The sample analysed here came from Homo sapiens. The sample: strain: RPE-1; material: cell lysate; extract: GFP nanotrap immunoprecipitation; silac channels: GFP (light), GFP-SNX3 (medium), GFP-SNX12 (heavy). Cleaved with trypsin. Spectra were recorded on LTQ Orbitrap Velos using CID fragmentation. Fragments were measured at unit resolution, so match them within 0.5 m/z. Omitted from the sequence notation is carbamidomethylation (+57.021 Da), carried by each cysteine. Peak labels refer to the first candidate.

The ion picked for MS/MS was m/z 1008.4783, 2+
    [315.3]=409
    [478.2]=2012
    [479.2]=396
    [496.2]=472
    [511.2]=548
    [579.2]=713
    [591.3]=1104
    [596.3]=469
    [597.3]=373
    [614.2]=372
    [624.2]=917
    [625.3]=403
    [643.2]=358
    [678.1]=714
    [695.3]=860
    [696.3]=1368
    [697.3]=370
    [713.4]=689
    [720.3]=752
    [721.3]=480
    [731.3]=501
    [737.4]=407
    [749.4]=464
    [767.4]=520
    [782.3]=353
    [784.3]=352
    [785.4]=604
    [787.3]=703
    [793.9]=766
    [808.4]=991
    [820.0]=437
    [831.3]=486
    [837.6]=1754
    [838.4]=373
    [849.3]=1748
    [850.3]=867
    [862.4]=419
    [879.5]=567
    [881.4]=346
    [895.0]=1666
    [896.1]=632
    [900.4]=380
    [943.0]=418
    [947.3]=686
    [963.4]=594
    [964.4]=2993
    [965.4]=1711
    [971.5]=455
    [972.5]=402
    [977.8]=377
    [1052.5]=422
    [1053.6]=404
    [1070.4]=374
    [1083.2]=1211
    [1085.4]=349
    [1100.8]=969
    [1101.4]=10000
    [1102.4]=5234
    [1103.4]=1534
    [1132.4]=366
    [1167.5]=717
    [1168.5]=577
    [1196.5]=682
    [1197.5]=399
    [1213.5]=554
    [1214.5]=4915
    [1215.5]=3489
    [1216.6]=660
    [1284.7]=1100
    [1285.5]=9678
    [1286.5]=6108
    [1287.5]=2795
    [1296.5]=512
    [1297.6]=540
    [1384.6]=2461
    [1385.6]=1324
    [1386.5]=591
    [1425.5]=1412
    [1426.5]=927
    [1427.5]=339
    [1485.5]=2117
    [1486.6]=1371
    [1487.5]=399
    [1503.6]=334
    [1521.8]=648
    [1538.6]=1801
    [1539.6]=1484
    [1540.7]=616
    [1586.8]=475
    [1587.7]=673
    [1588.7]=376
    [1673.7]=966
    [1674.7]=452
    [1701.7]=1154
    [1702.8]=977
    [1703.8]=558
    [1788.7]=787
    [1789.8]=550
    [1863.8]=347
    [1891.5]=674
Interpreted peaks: y3 at 478.2, y4 at 591.3, y5 at 720.3, y6 at 849.3, y7 at 964.4, y8 at 1101.4, y9 at 1214.5, y10 at 1285.5, y10^2+ at 643.2, y11 at 1384.6, y12 at 1485.5, y13 at 1586.8, y13^2+ at 793.9, y14 at 1673.7, y14^2+ at 837.6, y15 at 1788.7, y15^2+ at 895.0, b7 at 731.3, b10 at 1052.5, b11 at 1167.5, b12 at 1296.5, b13 at 1425.5, b14 at 1538.6, b15 at 1701.7, y6-18 at 831.3, y7-17 at 947.3, y9-18 at 1196.5, b6-18 at 614.2, b8-18 at 784.3, y3 iso1 at 479.2, y6 iso1 at 850.3, y7 iso1 at 965.4, y8 iso1 at 1102.4, b11 iso1 at 1168.5, y9 iso1 at 1215.5, y10 iso1 at 1286.5, y11 iso1 at 1385.6, b13 iso1 at 1426.5, y12 iso1 at 1486.6, b14 iso1 at 1539.6, y14 iso1 at 1674.7, b15 iso1 at 1702.8, y15 iso1 at 1789.8
Peptide: NLDSTTVAIHDEEIYCK[+8.0142] (high)
Modifications: a heavy SILAC label on K17 | Formula: C79[13C]6H134N20[15N]2O32S | Calculated mass: 2014.9397 Da | Intensity explained: 69% | Neutral mass: 2014.942 Da